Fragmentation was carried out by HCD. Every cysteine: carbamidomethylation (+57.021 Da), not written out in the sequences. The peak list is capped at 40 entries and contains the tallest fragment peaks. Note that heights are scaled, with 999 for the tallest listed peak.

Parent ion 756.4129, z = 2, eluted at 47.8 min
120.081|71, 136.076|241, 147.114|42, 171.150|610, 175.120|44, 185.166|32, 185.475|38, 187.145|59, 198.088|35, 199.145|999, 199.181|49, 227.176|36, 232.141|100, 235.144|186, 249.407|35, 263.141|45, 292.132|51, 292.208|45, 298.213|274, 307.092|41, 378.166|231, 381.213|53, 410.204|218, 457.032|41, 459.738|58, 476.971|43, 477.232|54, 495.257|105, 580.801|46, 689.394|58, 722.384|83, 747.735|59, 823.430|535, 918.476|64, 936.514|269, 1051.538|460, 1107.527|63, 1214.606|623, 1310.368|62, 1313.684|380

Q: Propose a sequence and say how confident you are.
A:
1. VVVYDITNINSFK, firm

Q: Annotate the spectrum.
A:
  120.081 F immonium
  136.076 Y immonium
  147.114 y1
  171.150 a2
  199.145 b2
  235.144 int VY-CO
  263.141 int VY
  298.213 b3
  378.166 int VYD
  381.213 y3
  477.232 int VVYD
  495.257 y4
  689.394 b6
  722.384 y6
  823.430 y7
  936.514 y8
  1051.538 y9
  1214.606 y10
  1313.684 y11

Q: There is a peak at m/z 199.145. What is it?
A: Peak m/z 199.145 -> b2: the first 2 residues (VV), charge 1+.

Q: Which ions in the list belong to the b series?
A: b2, b3 and b6.

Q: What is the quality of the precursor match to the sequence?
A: The m/z calculates to 756.4088, so the error is +5.4 ppm.